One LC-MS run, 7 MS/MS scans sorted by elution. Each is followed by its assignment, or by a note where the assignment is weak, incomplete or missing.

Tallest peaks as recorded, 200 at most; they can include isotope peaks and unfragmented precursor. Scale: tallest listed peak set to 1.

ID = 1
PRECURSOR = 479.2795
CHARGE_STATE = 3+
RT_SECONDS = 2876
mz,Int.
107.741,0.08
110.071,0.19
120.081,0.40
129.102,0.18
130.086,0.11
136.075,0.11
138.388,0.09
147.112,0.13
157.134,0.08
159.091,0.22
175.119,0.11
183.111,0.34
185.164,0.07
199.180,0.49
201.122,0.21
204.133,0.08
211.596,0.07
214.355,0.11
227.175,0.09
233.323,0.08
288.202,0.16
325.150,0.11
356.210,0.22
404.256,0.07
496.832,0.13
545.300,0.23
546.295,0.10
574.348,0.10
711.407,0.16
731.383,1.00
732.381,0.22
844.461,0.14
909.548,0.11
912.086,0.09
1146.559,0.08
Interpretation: EVNAIVVHGILSGK - strong, 90%
Monoisotopic mass: 1434.8195 Da; Protein: ribose-phosphate diphosphokinase (ASPBRDRAFT_43843, A0A1L9UH04); Neutral mass: 1434.817 Da
Annotation: 110.07 -> immonium H; 129.10 -> y1-H2O+; 130.09 -> y1-NH3+; 147.11 -> y1+; 201.12 -> a2+; 204.13 -> y2+; 325.15 -> b3-H2O+; 356.21 -> y7++; 574.35 -> y6+; 711.41 -> y7+; 844.46 -> b8-H2O+; 909.55 -> y9+

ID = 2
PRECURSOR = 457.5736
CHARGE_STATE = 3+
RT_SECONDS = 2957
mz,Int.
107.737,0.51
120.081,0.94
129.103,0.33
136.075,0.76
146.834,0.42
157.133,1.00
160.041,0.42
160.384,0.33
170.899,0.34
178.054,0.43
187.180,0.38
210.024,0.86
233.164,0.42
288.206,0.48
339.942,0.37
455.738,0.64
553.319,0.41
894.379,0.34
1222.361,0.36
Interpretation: ALEFLEDHQLR - strong, 90%
Monoisotopic mass: 1369.6990 Da; Protein: Terpene cyclase/mutase family member (ASPBRDRAFT_45616, A0A1L9UCG6); Neutral mass: 1369.699 Da
Annotation: 120.08 -> immonium F; 157.13 -> a2+; 288.21 -> y2+; 455.74 -> y7++; 553.32 -> y4+

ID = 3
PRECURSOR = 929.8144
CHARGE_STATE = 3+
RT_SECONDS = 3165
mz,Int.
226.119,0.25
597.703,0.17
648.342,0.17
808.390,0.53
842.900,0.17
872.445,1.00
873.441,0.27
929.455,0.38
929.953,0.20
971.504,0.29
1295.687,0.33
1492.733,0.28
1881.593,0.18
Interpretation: GAGADTVHVPTGTTVQPQVVPGLGAGSADK - weak, 60%
Neutral mass: 2786.421 Da
Annotation: 226.12 -> internal QP; 648.34 -> y14++; 808.39 -> b9+; 872.45 -> y10+; 873.44 -> y10+ iso1; 971.50 -> y11+; 1295.69 -> y14+; 1492.73 -> b16+

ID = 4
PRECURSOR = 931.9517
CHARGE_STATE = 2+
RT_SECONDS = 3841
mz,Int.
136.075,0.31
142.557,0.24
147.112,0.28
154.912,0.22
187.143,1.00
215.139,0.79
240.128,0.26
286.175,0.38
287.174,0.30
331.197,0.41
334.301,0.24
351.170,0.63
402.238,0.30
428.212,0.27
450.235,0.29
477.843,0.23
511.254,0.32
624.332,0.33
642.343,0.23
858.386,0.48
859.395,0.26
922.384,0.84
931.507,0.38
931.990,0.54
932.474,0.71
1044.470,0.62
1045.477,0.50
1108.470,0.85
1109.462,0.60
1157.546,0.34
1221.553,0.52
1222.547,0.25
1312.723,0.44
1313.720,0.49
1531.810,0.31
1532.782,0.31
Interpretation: TIAADGLIWGDNGEVM[Oxidation]GK - strong, 90%
Monoisotopic mass: 1861.8880 Da; Protein: DUF6987 domain-containing protein (ASPBRDRAFT_130294, A0A1L9UDQ2); Neutral mass: 1861.889 Da
Annotation: 147.11 -> y1+; 187.14 -> a2+; 215.14 -> b2+; 286.18 -> b3+; 351.17 -> y3+; 450.24 -> y4+; 511.25 -> b6-H2O+; 624.33 -> b7-H2O+; 642.34 -> b7+; 922.38 -> y9+; 1044.47 -> y10-CH4SO+; 1045.48 -> y10-CH4SO+ iso1; 1108.47 -> y10+; 1221.55 -> y11+; 1222.55 -> y11+ iso1

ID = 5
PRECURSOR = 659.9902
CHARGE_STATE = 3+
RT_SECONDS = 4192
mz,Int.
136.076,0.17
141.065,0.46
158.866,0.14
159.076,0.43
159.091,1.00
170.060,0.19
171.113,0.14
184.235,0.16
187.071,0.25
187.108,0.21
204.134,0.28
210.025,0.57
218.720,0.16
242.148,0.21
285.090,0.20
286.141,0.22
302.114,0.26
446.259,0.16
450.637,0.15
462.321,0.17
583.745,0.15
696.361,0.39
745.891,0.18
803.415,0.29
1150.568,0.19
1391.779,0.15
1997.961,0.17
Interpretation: GEWDVAAVAKNEFDLEGK - strong, 90%
Monoisotopic mass: 1976.9480 Da; Protein: Formate dehydrogenase (ASPBRDRAFT_132104, A0A1L9UBY3); Neutral mass: 1976.949 Da
Annotation: 159.08 -> a2+; 159.09 -> immonium W; 171.11 -> internal VA; 187.07 -> b2+; 187.11 -> y2-NH3+; 204.13 -> y2+; 242.15 -> internal VAA; 286.14 -> internal DVA; 302.11 -> internal WD; 446.26 -> y4+; 696.36 -> y13++; 745.89 -> y14++; 803.42 -> y15++; 1150.57 -> y10+

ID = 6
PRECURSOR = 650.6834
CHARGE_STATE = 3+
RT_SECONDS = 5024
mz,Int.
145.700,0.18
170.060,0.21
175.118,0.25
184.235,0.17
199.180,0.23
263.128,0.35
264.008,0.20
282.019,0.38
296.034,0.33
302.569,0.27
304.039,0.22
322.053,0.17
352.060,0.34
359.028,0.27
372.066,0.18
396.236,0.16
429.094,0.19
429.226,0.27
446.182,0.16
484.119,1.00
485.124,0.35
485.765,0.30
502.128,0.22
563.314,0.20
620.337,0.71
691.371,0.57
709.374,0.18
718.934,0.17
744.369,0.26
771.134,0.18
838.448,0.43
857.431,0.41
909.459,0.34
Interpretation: M[Oxidation]SPPTTLLLAAFAGSSITR - strong, 90%
Monoisotopic mass: 1949.0292 Da; Protein: ATP-dependent (S)-NAD(P)H-hydrate dehydratase (ASPBRDRAFT_43228, A0A1L9UJJ7); Neutral mass: 1949.028 Da
Annotation: 175.12 -> y1+; 563.31 -> y5+; 620.34 -> y6+; 691.37 -> y7+; 744.37 -> b7+; 838.45 -> y8+; 857.43 -> b8+

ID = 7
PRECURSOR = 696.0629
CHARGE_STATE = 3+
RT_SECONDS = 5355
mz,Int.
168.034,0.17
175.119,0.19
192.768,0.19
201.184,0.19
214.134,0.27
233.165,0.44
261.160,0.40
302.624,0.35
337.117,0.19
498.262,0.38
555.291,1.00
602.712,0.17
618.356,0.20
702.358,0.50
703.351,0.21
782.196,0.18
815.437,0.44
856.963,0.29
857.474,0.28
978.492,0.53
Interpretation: IFLPPIGGLTVYIFGPPER - strong, 90%
Monoisotopic mass: 2085.1663 Da; Protein: Aldolase (ASPBRDRAFT_134899, A0A1L9U838); Neutral mass: 2085.167 Da
Annotation: 175.12 -> y1+; 233.17 -> a2+; 261.16 -> b2+; 498.26 -> y4+; 555.29 -> y5+; 702.36 -> y6+; 815.44 -> y7+; 856.96 -> y16++; 978.49 -> y8+

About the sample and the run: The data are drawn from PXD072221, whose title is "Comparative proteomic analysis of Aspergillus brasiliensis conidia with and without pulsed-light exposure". The sample material stems from Aspergillus brasiliensis CBS 101740. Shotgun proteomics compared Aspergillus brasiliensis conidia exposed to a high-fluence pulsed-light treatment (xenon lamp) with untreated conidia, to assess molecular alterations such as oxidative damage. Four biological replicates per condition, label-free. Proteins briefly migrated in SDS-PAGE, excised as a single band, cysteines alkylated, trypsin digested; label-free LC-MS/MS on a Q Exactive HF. Sample conditions: strain: CBS 101740; material: conidia; treatment: pulsed light; dose: 1.24 J/cm2. The sample was digested using trypsin. Mass spectrometer used: Q Exactive HF.